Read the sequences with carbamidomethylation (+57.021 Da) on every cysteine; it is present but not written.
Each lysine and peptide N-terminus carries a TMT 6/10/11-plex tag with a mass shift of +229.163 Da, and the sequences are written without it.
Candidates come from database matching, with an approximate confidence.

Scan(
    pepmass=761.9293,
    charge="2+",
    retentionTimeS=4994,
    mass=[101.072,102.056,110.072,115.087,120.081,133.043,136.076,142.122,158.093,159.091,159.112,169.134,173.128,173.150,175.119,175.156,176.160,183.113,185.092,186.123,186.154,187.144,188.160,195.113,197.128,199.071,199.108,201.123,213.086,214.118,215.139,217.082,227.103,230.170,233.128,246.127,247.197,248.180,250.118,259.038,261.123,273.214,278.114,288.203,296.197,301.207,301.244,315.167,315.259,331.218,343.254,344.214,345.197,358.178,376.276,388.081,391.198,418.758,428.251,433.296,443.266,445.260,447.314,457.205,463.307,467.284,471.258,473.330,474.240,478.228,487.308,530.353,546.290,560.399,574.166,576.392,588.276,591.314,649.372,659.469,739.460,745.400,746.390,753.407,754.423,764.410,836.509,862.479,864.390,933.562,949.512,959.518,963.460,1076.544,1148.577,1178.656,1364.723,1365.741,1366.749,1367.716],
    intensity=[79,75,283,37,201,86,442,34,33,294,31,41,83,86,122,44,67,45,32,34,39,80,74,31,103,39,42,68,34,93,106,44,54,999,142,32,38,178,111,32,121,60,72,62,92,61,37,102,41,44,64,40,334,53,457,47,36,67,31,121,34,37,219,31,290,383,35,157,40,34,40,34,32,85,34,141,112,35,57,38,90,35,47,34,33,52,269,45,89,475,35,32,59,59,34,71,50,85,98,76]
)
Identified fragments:
y1 +K 376.276
y2 +A 447.314
y3 +I 560.399
y4 +V 659.469
y8 1178.656
b1 +N(+0.98) 345.197
b2 +E 474.240
b3 +N 588.276
b5 +FE 864.390
b6 +V 963.460
b7 +I 1076.544
b2-NH3 457.205
precursor-NH3++ 753.407
immonium E 102.056
immonium F 120.081
cleaved tag 230.170
Proposed sequence: N(+0.98)ENFEVIAK (confident)
Mods: deamidation on N1; Chemical formula: C63[13C]8H113N13[15N]2O21; Precursor error: -0.3 ppm; Bond coverage: 7 of 8; Neutral mass: 1521.844 Da; Order taken from the database: F4-E5

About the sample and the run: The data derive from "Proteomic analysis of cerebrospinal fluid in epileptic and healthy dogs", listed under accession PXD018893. Organism of origin: Canis lupus familiaris. Cerebrospinal fluid proteomes of healthy dogs, dogs with idiopathic epilepsy with or without antiepileptic medication, and dogs with seizures due to structural brain abnormalities were compared. Individual samples were TMT-labelled and multiplexed with a pooled internal standard. Conditions of this sample: material: cerebrospinal fluid. Peptides were generated by digestion with trypsin. Acquisition was done on Q Exactive Plus.